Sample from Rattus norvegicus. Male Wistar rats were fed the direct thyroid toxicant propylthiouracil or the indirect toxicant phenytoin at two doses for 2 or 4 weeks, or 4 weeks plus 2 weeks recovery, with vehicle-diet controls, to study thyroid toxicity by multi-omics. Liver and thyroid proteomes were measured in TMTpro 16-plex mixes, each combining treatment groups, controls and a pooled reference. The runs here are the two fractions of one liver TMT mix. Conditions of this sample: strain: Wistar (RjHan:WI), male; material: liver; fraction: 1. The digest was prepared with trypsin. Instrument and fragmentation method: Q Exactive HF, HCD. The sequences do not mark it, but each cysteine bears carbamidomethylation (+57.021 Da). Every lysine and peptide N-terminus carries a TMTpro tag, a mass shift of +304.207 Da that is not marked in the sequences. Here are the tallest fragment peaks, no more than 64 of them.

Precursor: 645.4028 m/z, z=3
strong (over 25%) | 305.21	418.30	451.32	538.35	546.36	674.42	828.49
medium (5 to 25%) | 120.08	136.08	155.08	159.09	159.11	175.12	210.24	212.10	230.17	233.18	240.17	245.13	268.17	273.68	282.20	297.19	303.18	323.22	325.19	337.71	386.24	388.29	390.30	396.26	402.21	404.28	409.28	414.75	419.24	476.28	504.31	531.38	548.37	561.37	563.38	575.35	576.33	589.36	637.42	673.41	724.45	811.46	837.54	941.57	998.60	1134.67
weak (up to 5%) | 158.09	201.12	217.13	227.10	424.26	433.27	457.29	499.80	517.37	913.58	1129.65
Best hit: IQQPGIGVISVSK
Confidence: 0.99
Not ruled out: none
Mods: only the fixed ones
Molecular formula: C75[13C]14H154N18[15N]4O24
Error: +0.4 ppm
Share of listed intensity explained: 55%
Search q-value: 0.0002
Precursor neutral mass: 1933.187 Da
Marked peaks:
| m/z | ion |
|---|---|
| 155.08 | internal-PG |
| 201.12 | internal-IS |
| 268.17 | internal-PGI |
| 305.21 | tag ion |
| 325.19 | internal-PGIG |
| 390.30 | a1 |
| 418.30 | b1 |
| 424.26 | internal-PGIGV |
| 451.32 | y1 |
| 538.35 | y2 |
| 546.36 | b2 |
| 637.42 | y3 |
| 674.42 | b3 |
| 724.45 | y4 |
| 811.46 | b5-17 |
| 828.49 | b5 |
| 837.54 | y5 |
| 913.58 | a6 |
| 941.57 | b6 |
| 998.60 | b7 |